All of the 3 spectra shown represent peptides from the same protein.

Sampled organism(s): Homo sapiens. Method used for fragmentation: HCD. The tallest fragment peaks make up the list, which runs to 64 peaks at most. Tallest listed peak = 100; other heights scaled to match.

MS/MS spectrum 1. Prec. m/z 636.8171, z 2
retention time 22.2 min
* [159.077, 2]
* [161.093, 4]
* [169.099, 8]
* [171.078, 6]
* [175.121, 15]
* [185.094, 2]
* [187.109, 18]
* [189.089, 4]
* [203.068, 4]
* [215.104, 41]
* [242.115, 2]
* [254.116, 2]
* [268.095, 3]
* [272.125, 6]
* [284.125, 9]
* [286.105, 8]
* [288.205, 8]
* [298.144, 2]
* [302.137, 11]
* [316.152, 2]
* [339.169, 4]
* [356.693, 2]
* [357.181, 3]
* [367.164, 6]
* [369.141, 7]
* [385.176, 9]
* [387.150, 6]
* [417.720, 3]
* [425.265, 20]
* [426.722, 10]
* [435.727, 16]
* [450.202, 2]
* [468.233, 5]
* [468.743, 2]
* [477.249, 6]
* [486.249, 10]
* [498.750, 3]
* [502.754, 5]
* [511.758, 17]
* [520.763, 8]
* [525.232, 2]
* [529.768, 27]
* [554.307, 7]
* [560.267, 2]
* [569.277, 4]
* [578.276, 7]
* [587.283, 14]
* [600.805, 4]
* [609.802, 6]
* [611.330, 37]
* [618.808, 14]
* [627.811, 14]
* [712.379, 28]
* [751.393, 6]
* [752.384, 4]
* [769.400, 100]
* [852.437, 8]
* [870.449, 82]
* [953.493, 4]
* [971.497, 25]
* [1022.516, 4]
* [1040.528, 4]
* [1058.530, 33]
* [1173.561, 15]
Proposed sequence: VN[+0.9840]STTGTGEHLR
Chance of being right: 0.99
Alternative assignments: n/a
Peak annotations:
internal-TG: 159.077
internal-ST-CO: 161.093
internal-ST-H2O: 171.078
y1: 175.121
a2: 187.109
internal-ST: 189.089
internal-N[+0.9840]S: 203.068
b2: 215.104
b3-H2O: 284.125
y2: 288.205
b3: 302.137
y6^2: 356.693
b4-H2O: 385.176
y3: 425.265
y8-H2O^2: 426.722
y8^2: 435.727
y9-H2O^2: 477.249
y9^2: 486.249
y10-H2O^2: 520.763
y10^2: 529.768
y4: 554.307
y11-H2O^2: 578.276
y11^2: 587.283
y5: 611.330
prec-H2O^2: 627.811
y6: 712.379
y7-H2O: 751.393
y7: 769.400
y8-H2O: 852.437
y8: 870.449
y9-H2O: 953.493
y9: 971.497
y10-H2O: 1040.528
y10: 1058.530
y11: 1173.561

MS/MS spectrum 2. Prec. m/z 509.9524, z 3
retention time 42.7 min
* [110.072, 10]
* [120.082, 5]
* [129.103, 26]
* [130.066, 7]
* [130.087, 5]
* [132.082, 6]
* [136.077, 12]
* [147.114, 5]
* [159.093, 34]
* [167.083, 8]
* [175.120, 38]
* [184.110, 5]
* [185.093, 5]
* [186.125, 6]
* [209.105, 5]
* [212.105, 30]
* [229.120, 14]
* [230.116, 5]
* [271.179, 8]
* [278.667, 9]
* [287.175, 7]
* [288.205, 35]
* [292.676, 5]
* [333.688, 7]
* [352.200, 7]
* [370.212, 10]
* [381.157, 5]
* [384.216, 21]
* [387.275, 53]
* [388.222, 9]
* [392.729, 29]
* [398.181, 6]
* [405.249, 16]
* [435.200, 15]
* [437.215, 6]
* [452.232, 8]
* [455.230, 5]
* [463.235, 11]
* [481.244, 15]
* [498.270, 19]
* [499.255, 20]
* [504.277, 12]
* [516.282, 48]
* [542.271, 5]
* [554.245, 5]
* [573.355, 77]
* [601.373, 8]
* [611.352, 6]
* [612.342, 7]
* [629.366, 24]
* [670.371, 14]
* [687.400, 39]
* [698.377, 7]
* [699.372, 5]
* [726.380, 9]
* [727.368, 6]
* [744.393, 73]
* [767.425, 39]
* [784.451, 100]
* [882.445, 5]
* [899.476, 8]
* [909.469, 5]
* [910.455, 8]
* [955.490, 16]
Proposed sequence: KGTTQIDPNWVIR
Chance of being right: 0.99
Alternative assignments: n/a
Peak annotations:
imm. W: 159.093
y1: 175.120
internal-PN-CO: 184.110
b2: 186.125
internal-PN: 212.105
internal-ID: 229.120
internal-TQ: 230.116
y2-NH3: 271.179
y4-NH3^2: 278.667
b3: 287.175
y2: 288.205
b4-H2O: 370.212
y6-NH3^2: 384.216
y3: 387.275
b4: 388.222
y6^2: 392.729
b5-H2O: 498.270
b5-NH3: 499.255
prec-NH3^3: 504.277
b5: 516.282
y4: 573.355
a6: 601.373
b6-H2O: 611.352
b6-NH3: 612.342
b6: 629.366
y5-NH3: 670.371
y5: 687.400
b7-H2O: 726.380
b7-NH3: 727.368
b7: 744.393
y6-NH3: 767.425
y6: 784.451
y7-NH3: 882.445
y7: 899.476
b9: 955.490

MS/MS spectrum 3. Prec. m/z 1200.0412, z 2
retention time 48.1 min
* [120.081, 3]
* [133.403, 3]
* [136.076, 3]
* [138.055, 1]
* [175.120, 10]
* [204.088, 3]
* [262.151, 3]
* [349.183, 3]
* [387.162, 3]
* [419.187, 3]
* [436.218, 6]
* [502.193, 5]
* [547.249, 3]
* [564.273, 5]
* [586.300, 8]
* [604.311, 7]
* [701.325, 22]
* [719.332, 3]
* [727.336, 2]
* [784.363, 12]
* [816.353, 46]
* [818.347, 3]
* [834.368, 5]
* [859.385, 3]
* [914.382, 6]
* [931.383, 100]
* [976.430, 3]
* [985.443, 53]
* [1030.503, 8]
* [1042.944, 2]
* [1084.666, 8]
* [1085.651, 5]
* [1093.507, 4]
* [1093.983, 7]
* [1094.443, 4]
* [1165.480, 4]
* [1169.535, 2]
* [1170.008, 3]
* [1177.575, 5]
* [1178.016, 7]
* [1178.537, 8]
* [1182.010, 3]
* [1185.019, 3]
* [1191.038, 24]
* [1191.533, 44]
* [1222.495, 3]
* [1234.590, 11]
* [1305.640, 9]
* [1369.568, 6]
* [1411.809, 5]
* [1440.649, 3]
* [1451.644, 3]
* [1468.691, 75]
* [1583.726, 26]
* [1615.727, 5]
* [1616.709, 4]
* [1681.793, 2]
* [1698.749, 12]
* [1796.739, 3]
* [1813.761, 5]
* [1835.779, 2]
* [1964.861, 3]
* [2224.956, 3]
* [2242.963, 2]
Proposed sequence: VNTDRDDDYAGFVFGYQSSSR
Chance of being right: 0.99
Alternative assignments: n/a
Peak annotations:
imm. F: 120.081
imm. Y: 136.076
y1: 175.120
y2: 262.151
y3: 349.183
internal-DRD: 387.162
y4-NH3: 419.187
y4: 436.218
internal-DRDD: 502.193
y5-NH3: 547.249
y5: 564.273
b5: 586.300
b6: 701.325
y6: 727.336
y7: 784.363
b7: 816.353
b8: 931.383
y17-H2O^2: 976.430
y17^2: 985.443
y9: 1030.503
y18^2: 1042.944
b9: 1094.443
b10: 1165.480
y10: 1177.575
prec-H2O^2: 1191.038
prec-NH3^2: 1191.533
b11: 1222.495
y11: 1234.590
y12: 1305.640
b12: 1369.568
y13-NH3: 1451.644
y13: 1468.691
y14: 1583.726
b14: 1615.727
y15: 1698.749
y16-NH3: 1796.739
y16: 1813.761
b16: 1835.779
b20: 2224.956

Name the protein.
Thrombospondin-2 (THBS2, P35442).

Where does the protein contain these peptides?
KGTTQIDPNWVIR (970-982), VNTDRDDDYAGFVFGYQSSSR (1016-1036), VNSTTGTGEHLR (1068-1079).

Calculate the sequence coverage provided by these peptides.
The coverage comes to 46 of 1172 residues, or 4%.